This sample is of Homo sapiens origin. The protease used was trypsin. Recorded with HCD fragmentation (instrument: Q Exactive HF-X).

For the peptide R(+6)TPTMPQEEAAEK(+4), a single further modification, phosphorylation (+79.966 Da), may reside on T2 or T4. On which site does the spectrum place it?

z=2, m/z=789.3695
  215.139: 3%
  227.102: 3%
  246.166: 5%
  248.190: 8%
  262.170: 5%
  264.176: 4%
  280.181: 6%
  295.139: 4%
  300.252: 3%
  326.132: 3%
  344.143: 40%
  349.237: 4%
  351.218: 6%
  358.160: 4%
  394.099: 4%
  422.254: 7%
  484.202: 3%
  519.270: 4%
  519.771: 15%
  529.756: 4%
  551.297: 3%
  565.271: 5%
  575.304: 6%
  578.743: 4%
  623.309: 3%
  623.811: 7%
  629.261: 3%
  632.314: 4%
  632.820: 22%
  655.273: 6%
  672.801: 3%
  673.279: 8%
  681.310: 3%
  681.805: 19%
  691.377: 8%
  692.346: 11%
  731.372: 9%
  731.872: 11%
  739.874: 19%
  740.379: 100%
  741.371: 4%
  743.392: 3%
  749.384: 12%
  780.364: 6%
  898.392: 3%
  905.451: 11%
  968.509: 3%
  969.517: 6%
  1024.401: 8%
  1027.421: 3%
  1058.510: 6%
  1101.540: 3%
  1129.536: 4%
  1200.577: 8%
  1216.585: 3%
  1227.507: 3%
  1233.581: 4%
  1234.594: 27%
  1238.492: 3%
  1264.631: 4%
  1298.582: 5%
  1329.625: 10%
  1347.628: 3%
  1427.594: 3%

Site = T2; peptide = R(+6)T(ph)PTMPQEEAAEK(+4). The assignment to T2 agrees with b2+ at 344.143 and y11+ at 1234.594, while the assignment to T4 does not.

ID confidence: high, 98%
Explained peaks: 246.17 = b2-H3PO4+; 262.17 = y2-H2O+; 280.18 = y2+; 326.13 = b2-H2O+; 344.14 = b2+; 351.22 = y3+; 422.25 = y4+; 484.20 = int PQEE; 529.76 = b9-H3PO4++; 551.30 = y5+; 565.27 = b10-H3PO4++; 575.30 = b5-H3PO4+; 578.74 = b9++; 655.27 = b5-H2O+; 673.28 = b5+; 740.38 = precursor-H3PO4++; 780.36 = precursor-H2O++; 898.39 = b7+; 905.45 = y8+; 1058.51 = b9-H3PO4+; 1129.54 = b10-H3PO4+; 1200.58 = b11-H3PO4+; 1216.59 = y11-H2O+; 1227.51 = b10+; 1234.59 = y11+; 1329.63 = b12-H3PO4+; 1427.59 = b12+